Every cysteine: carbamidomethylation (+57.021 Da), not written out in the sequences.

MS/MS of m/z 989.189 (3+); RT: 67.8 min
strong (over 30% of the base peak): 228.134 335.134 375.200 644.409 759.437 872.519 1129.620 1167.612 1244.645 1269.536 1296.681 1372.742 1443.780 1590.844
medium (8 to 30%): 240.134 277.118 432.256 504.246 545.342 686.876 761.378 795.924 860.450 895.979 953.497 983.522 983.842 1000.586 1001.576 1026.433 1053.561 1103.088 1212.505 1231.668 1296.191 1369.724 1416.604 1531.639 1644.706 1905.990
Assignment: NLFEKEVTVDSIFAKDEQIDVLGVTR, 99%
PTMs: none | Matched intensity: 77% | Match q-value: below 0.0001 | Protein: 60S ribosomal protein L3 (PHATR_13361, B5Y405) | Protein positions: 197-222 | Stretches of unproven order: N1-L2, T8-V9, S11-I12, G23-R26
Annotated peaks: b2 228.134; internal-FE 277.118; b3 375.200; y4 432.256; b4 504.246; y5 545.342; y6 644.409; y12++ 686.876; y7 759.437; b6 761.378; y14++ 795.924; b7 860.450; y8 872.519; y16++ 895.979; y17++ 953.497; precursor-NH3+++ 983.522; y9 1000.586; y19++ 1053.561; y20++ 1103.088; y10 1129.620; y21++ 1167.612; y22++ 1231.668; y11 1244.645; y24++ 1369.724; y12 1372.742; y13 1443.780; y14 1590.844; y17 1905.990

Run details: Taxonomy: Phaeodactylum tricornutum. Experimental condition: material: cells. Digest: trypsin. Data were collected on Q Exactive Plus.